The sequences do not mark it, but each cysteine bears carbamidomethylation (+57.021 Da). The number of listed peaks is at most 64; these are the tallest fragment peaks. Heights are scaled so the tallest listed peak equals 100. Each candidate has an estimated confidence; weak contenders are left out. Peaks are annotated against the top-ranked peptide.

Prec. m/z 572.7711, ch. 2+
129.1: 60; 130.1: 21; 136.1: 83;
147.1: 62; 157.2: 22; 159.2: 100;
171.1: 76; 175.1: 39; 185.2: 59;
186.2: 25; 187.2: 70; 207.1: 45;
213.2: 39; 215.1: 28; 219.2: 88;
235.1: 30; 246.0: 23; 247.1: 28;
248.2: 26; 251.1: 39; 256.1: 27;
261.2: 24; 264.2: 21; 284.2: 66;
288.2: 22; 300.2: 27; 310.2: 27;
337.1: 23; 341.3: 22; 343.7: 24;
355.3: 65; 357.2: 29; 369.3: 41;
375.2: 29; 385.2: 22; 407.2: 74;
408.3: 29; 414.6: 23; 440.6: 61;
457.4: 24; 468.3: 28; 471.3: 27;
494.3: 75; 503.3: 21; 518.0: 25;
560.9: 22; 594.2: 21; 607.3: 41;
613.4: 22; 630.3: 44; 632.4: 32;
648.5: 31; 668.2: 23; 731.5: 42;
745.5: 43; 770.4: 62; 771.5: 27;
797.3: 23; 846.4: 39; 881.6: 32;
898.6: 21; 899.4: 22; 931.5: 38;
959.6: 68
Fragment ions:
129.1: y(1)-H2O
136.1: imm Y
147.1: y(1)
247.1: b(2)
310.2: y(2)
375.2: b(3)
407.2: y(3)
494.3: y(4)
607.3: y(5)
770.4: y(6)
771.5: y(6) isotope
898.6: y(7)
Top hit: DMQYISPYK 0.99
Formula: C52H77N11O16S
Error: +0.5 ppm
Cleavages seen: 7 of 8
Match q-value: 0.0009
Measured neutral mass: 1143.528 Da
Residues whose order the peaks leave open: D1-M2

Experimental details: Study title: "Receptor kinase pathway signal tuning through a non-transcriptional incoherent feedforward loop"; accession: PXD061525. The sample was taken from Arabidopsis thaliana. The sample: treatment: mock; material: seedlings; time: 2 h treatment; extract: anti-GFP immunoprecipitate, MAKR5 gel band 60-100 kDa. Enzymatic digestion was performed using trypsin. Instrument used: Orbitrap Fusion. Fragment masses are of low resolution, good to about 0.5 m/z.